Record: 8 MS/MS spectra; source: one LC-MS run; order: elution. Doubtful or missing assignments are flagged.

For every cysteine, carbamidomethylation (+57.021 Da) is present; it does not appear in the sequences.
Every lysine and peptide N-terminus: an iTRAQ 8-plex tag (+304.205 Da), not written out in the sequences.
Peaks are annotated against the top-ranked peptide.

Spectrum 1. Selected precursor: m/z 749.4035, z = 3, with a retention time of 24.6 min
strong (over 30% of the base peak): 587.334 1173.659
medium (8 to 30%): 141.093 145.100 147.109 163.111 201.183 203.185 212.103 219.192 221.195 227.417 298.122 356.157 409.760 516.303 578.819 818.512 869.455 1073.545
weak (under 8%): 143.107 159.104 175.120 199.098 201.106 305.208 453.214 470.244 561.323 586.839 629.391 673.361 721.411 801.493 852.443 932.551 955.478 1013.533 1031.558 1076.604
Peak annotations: y1 = 175.12; y4 = 818.51; y4²⁺ = 409.76; y5 = 932.55; y7 = 1076.60; y8 = 1173.66; y8²⁺ = 587.33; y10²⁺ = 673.36; b2 = 516.30; b3 = 629.39; b8 = 1073.55; y4-NH3 = 801.49; y8-NH3²⁺ = 578.82; int. NP = 212.10; int. PGSN = 356.16
Possible identities:
- PNLSGQGDPGSNPNKR (confidence 0.99)
Theoretical neutral mass: 2245.2025 Da; Mass error: -6.1 ppm; Stretches of unproven order: P1-N2, S4-Q6, G7-D8, G10-S11, P13-K15

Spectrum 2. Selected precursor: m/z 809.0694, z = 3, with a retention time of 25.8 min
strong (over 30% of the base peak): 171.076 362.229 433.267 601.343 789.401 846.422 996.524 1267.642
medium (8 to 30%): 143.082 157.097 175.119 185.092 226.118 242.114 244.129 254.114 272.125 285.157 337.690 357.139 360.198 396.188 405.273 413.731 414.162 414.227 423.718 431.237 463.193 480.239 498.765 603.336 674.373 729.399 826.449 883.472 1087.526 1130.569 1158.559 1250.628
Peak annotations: y1 = 175.12; y3 = 360.20; y4 = 431.24; y6 = 601.34; y7 = 729.40; y8 = 826.45; y8²⁺ = 413.73; y9 = 883.47; y10 = 996.52; y10²⁺ = 498.77; y13 = 1267.64; b1 = 362.23; b2 = 433.27; b4 = 603.34; b5 = 674.37; b6 = 789.40; b7 = 846.42; b10 = 1087.53; b11 = 1158.56; y13-NH3 = 1250.63; a2 = 405.27; a11 = 1130.57; int. P[Oxidation]G-CO = 143.08; int. AP[Oxidation]-CO = 157.10; int. P[Oxidation]G = 171.08; int. AP[Oxidation] = 185.09; int. PQ = 226.12; int. AP[Oxidation]G = 242.11; int. P[Oxidation]GT-H2O = 254.11; int. P[Oxidation]GT = 272.13; int. P[Oxidation]GAD = 357.14; int. P[Oxidation]GPQ = 396.19; int. P[Oxidation]GADG = 414.16
Possible identities:
- GAP[Oxidation]GADGP[Oxidation]AGAP[Oxidation]GTP[Oxidation]GPQGIAGQR (confidence 0.75)

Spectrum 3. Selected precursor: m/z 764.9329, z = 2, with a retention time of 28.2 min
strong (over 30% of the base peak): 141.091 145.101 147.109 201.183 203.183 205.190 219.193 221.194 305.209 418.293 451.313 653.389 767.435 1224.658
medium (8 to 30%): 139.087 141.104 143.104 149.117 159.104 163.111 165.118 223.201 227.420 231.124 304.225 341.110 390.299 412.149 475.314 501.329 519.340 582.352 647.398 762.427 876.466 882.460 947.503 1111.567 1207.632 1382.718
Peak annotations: y1 = 451.31; y2 = 582.35; y3 = 653.39; y4 = 767.44; y5 = 882.46; y7 = 1111.57; b1 = 418.29; b2 = 519.34; b3 = 647.40; b4 = 762.43; b5 = 876.47; b6 = 947.50; b2-H2O = 501.33; a1 = 390.30; cleaved tag = 305.21
Possible identities:
- ITQN[Deamidated]NAMK (confidence 0.99)
Theoretical neutral mass: 1527.8540 Da; Mass error: -1.8 ppm; Protein's organism: Capra hircus; Stretches of unproven order: none

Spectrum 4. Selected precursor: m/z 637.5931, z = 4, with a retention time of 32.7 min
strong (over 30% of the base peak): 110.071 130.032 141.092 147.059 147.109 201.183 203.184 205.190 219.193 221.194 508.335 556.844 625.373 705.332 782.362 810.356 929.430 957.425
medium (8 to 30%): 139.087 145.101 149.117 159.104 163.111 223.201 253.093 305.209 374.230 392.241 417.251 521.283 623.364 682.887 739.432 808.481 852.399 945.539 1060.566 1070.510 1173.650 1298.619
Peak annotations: none made
Possible identities: none found

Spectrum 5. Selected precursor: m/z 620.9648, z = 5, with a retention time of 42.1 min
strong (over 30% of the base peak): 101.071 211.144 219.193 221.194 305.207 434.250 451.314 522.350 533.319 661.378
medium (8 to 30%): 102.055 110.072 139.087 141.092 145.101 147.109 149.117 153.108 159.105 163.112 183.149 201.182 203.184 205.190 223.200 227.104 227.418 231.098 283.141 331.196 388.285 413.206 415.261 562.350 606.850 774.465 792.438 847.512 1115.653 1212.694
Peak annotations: y1 = 451.31; y2 = 522.35; y5 = 847.51; y8 = 1115.65; y9 = 1212.69; y9²⁺ = 606.85; b1 = 434.25; b2 = 533.32; b3 = 661.38; b4 = 774.47; y5-H2O²⁺ = 415.26; int. PL-CO = 183.15; int. PL = 211.14; int. EK = 562.35; int. TEEK = 792.44; immonium Q = 101.07; immonium E = 102.06
Possible identities:
- EVQITEEKPLLPGQT[Dehydrated]PEVAK (confidence 0.35)

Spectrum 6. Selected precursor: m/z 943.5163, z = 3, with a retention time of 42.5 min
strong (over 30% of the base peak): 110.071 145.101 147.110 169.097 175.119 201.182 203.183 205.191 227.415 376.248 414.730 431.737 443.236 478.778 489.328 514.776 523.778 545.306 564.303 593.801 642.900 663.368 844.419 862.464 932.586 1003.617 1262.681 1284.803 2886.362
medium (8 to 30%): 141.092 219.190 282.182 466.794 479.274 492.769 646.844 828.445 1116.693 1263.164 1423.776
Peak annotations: y1 = 175.12; y5 = 932.59; y5²⁺ = 466.79; y6 = 1003.62; y7 = 1116.69; y9 = 1284.80; y9²⁺ = 642.90; b1 = 376.25; b2 = 489.33; b5 = 828.45; b5²⁺ = 414.73; b6²⁺ = 443.24; b7²⁺ = 492.77; b9²⁺ = 593.80; int. PA = 169.10; int. PAL = 282.18; immonium H = 110.07
Possible identities:
- ALSHDGVSDLEDPALAPLKDR at M+1 (confidence 0.99)
Theoretical neutral mass: 2826.5337 Da; Stretches of unproven order: S3-D5, S8-D9, L10-D12, P13-A14, P17-D20

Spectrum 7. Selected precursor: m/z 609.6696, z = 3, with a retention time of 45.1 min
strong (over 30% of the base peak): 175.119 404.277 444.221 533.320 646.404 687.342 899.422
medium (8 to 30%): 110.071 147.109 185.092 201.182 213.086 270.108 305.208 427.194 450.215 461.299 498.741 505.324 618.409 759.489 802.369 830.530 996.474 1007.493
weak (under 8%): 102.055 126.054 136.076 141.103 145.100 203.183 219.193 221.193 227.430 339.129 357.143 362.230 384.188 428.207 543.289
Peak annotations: y1 = 175.12; y4 = 444.22; y5 = 543.29; y7 = 687.34; y8 = 802.37; y9 = 899.42; y9²⁺ = 450.22; y10 = 996.47; y10²⁺ = 498.74; b1 = 404.28; b2 = 533.32; b3 = 646.40; b4 = 759.49; b5 = 830.53; y4-NH3 = 427.19; a2 = 505.32; a3 = 618.41; int. PD-CO = 185.09; int. PD = 213.09; int. PDG = 270.11; int. PDGS = 357.14; immonium E = 102.06
Possible identities:
- VEILAPPDGSVPGDR at M+1 (confidence 0.99)
Theoretical neutral mass: 1824.9888 Da; Protein's organism: Capra hircus; Stretches of unproven order: G9-S10, P12-D14

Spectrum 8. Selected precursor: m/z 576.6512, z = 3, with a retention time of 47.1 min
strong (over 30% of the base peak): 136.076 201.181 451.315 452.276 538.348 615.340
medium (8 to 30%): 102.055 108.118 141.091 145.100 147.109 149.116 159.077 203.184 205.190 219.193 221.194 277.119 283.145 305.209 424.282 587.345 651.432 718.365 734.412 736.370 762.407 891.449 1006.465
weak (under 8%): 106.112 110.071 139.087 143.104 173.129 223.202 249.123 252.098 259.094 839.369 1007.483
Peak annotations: y1 = 451.32; y2 = 538.35; y3 = 651.43; b1 = 452.28; b2 = 615.34; b3 = 762.41; b4 = 891.45; a1 = 424.28; a2 = 587.35; a3 = 734.41; int. FE-CO = 249.12; int. FE = 277.12; immonium E = 102.06; immonium Y = 136.08; cleaved tag = 305.21
Possible identities:
- FYFEN[Deamidated]ALSK (confidence 0.98)
Theoretical neutral mass: 1726.9391 Da; Mass error: -4.3 ppm; Stretches of unproven order: N5-A6

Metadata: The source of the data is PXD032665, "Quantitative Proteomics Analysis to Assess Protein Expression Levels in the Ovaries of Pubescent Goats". Taxon: Capra hircus. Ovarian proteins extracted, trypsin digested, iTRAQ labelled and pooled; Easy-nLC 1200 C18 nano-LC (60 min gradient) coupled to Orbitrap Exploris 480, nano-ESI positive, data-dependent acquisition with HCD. The sample: strain: Anhui white goat; material: ovary; itraq mix: prepubertal and pubertal ovaries. Cleaved with trypsin.